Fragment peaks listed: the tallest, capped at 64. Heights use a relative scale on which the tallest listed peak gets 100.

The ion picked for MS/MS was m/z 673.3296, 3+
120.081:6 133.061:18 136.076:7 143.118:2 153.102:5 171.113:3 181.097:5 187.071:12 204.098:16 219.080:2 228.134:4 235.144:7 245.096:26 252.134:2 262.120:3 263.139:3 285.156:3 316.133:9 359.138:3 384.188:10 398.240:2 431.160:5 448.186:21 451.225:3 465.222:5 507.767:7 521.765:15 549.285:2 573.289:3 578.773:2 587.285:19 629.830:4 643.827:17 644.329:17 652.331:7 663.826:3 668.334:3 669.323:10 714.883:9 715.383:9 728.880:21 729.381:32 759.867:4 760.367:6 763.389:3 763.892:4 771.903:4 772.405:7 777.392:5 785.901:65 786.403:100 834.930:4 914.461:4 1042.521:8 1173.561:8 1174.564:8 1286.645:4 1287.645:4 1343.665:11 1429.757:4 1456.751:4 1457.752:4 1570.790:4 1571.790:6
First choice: FNNHRPYLMLGINPM[+15.9949]AN 90% / FNNHRPYLMLGINP[+15.9949]MAN 10%
Mass error: +0.4 ppm; Share of listed intensity explained: 83%; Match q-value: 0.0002
Peak identities under the best match: 786.403 b_13++ 13C, 785.901 b_13++, 729.381 b_12++ 13C, 245.096 b_2-NH3, 728.880 b_12++, 448.186 y_4, 587.285 b_9++, 133.061 y_1, 644.329 b_10++ 13C, 643.827 b_10++, 204.098 y_2, 521.765 b_8++, 187.071 y_2-NH3, 1343.665 b_11, 669.323 b_5, 384.188 y_4-CH4SO, 316.133 PM[+15.9949]A internal, 1174.564 b_9 13C, 1173.561 b_9, 1042.521 b_8, 136.076 imm Y, 1571.790 b_13 13C, 120.081 imm F, 465.222 b_7++, 431.160 y_4-NH3, 777.392 b_13-NH3++, 1457.752 b_12 13C, 1287.645 b_10 13C, 1286.645 b_10, 1570.790 b_13, 228.134 IN internal, 1456.751 b_12, 668.334 y_7-CH4SO, 285.156 GIN internal, 663.826 b_11-NH3++, 359.138 b_3-NH3, 262.120 b_2, 171.113 LG internal, 578.773 b_9-NH3++, 398.240 LGIN internal, 143.118 LG-CO internal, 219.080 M[+15.9949]A internal

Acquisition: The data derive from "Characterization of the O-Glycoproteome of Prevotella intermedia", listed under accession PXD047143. Organism(s): Prevotella intermedia ATCC 25611 = DSM 20706. Conditions of this sample: strain: ATCC 25611. The peptides result from digestion with trypsin. What were the spectra measured on? Orbitrap Fusion Lumos.